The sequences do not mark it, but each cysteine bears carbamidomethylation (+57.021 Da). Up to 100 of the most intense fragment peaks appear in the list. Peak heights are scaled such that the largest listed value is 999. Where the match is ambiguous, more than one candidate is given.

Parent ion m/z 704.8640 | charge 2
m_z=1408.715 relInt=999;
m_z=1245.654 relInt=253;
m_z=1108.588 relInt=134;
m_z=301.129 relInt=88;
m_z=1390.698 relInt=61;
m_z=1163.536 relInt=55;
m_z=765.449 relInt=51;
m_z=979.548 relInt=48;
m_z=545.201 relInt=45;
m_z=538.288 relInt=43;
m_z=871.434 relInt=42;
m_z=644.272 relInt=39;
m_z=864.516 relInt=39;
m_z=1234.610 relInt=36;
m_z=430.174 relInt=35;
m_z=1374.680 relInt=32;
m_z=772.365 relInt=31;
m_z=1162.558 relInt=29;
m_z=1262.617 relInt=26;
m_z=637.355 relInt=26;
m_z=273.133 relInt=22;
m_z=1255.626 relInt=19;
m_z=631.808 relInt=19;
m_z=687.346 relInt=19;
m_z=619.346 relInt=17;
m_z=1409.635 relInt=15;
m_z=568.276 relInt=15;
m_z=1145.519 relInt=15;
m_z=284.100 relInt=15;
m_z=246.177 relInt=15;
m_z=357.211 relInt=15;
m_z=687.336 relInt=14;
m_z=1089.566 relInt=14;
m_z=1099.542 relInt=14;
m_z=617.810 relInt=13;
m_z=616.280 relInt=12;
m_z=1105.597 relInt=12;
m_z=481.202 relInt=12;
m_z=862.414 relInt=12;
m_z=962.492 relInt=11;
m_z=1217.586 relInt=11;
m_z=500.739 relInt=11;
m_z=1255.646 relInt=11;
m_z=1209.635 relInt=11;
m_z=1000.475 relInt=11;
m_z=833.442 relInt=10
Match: YHEDVKVYEVK (near certain)
PTMs: none | Elemental formula: C65H97N15O20 | Theoretical neutral mass: 1407.7034 Da | Mass error: +7.1 ppm | Intensity explained: 85% | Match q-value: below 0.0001 | Order taken from the database: Y8-E9
Assignments:
246.177 y2
273.133 a2
301.129 b2
357.211 y3-H2O
430.174 b3
481.202 HEDV internal
538.288 y4
545.201 b4
619.346 y5-H2O
631.808 b10²⁺
637.355 y5
644.272 b5
765.449 y6
772.365 b6
864.516 y7
871.434 b7
979.548 y8
1108.588 y9
1145.519 b9-H2O
1163.536 b9
1234.610 a10
1245.654 y10
1262.617 b10
1408.715 p

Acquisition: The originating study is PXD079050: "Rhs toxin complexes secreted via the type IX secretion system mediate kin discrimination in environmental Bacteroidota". Sample origin: Chryseobacterium nematophagum. Sample conditions: material: culture supernatant (secreted proteins); time: overnight culture; extract: TCA precipitation. Digested with trypsin. Measurements were performed with timsTOF HT as the instrument.